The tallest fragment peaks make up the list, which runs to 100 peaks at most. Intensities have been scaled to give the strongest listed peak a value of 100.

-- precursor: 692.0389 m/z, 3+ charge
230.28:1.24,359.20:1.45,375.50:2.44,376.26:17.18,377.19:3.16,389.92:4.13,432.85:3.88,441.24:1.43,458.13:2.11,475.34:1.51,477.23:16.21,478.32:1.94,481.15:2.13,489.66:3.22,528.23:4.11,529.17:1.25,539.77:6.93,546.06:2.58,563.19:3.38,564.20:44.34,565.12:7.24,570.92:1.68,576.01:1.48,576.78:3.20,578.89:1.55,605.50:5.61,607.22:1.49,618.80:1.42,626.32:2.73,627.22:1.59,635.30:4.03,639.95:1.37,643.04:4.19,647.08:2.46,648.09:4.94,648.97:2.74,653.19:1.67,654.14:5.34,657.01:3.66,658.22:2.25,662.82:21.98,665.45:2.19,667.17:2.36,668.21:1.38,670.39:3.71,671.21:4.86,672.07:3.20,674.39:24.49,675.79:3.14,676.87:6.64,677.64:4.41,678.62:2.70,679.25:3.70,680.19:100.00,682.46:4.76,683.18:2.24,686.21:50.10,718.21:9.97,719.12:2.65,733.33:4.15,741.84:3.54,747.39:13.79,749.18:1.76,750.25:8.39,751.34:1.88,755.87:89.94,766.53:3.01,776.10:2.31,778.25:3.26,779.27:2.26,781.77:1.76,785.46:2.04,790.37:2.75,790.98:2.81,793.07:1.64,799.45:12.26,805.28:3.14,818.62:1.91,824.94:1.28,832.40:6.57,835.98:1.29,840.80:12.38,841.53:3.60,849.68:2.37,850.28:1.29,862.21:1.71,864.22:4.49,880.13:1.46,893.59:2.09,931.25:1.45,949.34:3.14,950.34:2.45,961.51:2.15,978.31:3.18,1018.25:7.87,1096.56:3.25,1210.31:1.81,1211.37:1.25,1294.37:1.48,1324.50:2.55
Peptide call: (tmt)-EVFISGSFNNWSTK(tmt)
Reliability: near certain
Chemical formula: C90[13C]8H146N20[15N]2O27
Cleavages seen: 10 of 13
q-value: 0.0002
Measured neutral mass: 2073.095 Da
Stretches of unproven order: E1-V2, F3-I4, G6-S7
Marked peaks:
  755.87 b(11) 2+
  686.21 parent-H2O 3+
  564.20 y(3)
  662.82 b(10) 2+
  376.26 y(1)
  477.23 y(2)
  840.80 b(13)-H2O 2+
  799.45 b(12) 2+
  718.21 b(4)
  750.25 y(4)
  565.12 y(3) isotope
  864.22 y(5)
  635.30 y(9) 2+
  563.19 y(7) 2+
  1096.56 b(8)
  978.31 y(6)
  377.19 y(1) isotope
  805.28 b(5)
  949.34 b(7)
  719.12 b(4) isotope
  1324.50 b(10)
  458.13 b(2)
  478.32 y(2) isotope
  751.34 y(4) isotope

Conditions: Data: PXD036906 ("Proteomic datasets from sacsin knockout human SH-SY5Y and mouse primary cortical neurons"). The sample material stems from Mus musculus. Protease for the digest: trypsin. Tandem mass spectra were obtained by CID. Fragment m/z values are accurate only to about 0.5.